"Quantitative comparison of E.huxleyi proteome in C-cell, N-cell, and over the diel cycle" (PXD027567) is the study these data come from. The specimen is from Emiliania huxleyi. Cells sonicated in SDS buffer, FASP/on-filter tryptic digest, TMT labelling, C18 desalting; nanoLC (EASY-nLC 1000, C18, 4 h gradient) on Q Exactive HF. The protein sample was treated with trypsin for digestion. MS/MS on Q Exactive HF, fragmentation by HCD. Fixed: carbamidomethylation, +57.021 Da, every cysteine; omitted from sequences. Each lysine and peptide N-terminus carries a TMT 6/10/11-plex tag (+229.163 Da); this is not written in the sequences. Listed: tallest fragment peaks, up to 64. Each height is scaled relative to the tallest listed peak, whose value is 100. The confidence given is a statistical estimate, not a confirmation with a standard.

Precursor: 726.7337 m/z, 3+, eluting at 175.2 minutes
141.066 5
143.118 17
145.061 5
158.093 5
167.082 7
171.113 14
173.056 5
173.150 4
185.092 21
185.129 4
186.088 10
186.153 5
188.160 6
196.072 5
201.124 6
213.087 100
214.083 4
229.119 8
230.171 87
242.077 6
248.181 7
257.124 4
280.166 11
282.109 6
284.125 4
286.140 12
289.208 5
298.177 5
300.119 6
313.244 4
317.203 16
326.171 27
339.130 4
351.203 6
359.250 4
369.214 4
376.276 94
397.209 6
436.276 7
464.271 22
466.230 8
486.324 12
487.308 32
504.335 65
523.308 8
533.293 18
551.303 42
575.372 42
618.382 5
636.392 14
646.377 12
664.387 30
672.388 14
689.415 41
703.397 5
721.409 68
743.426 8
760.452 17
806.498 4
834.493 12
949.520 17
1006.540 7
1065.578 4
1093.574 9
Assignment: SFSIGLDGSPDLANAQK 0.99
Share of listed intensity explained: 91%
Backbone bonds with an ion: 14 of 16
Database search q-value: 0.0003
Precursor neutral mass: 2177.179 Da
Order taken from the database: P10-L12
Interpreted peaks: 213.087 int. PD | 376.276 y1 | 230.171 whole tag | 721.409 b5 | 504.335 y2 | 551.303 b3 | 575.372 y3 | 689.415 y4 | 487.308 y2-NH3 | 664.387 b4 | 326.171 int. PDL | 464.271 b2 | 185.092 int. SP | 533.293 b3-H2O | 143.118 int. IG-CO | 760.452 y5 | 949.520 b7 | 317.203 b1 | 672.388 y4-NH3 | 171.113 int. IG | 636.392 a4 | 834.493 b6 | 646.377 b4-H2O | 286.140 int. GLD | 486.324 y2-H2O | 186.088 int. AN | 1093.574 b9 | 229.119 int. LD | 743.426 y5-NH3 | 523.308 a3 | 436.276 a2 | 167.082 int. SP-H2O | 1006.540 b8 | 201.124 int. SI | 397.209 int. PDLA | 282.109 int. SPD-H2O | 300.119 int. SPD | 158.093 int. AN-CO | 289.208 a1 | 703.397 b5-H2O | 145.061 int. GS | 173.056 int. DG | 806.498 a6 | 1065.578 a9 | 185.129 int. LA | 359.250 y1-NH3 | 257.124 int. ANA